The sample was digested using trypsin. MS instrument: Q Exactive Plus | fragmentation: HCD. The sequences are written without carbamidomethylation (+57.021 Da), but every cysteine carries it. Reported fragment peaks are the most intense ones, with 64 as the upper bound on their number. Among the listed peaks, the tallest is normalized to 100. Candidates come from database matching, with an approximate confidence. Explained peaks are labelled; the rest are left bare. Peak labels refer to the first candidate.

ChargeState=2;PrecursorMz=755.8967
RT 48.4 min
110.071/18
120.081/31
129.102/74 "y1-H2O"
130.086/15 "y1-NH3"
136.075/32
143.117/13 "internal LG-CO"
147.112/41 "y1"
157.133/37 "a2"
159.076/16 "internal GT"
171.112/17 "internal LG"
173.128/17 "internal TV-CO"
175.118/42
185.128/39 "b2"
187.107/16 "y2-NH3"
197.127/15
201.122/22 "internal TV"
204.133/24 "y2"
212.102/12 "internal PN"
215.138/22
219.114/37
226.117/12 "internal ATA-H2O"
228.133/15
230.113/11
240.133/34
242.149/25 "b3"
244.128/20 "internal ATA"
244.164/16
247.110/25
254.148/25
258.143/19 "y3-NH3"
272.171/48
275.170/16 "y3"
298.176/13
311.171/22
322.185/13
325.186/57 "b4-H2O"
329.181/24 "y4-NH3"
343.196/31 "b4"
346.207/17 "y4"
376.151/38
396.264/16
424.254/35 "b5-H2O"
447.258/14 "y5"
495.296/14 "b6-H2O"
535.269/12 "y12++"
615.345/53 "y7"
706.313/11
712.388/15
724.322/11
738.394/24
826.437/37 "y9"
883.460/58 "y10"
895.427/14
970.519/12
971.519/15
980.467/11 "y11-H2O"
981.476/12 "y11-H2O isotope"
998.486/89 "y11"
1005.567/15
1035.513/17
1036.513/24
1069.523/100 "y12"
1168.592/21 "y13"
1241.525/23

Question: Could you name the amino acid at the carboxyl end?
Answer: Lysine, i.e. K.

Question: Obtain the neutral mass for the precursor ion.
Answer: Take the m/z, subtract 1.00728, multiply what remains by 2, and you get 1509.779 Da.

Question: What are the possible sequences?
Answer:
- ALGTVADGPNPATAAGK - secure

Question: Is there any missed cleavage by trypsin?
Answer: None were missed.

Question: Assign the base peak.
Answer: m/z 1069.523 is y12: the last 12 residues (ADGPNPATAAGK), charge 1+.

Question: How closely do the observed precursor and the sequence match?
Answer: Calculated m/z 755.8966 implies an error of +0.1 ppm.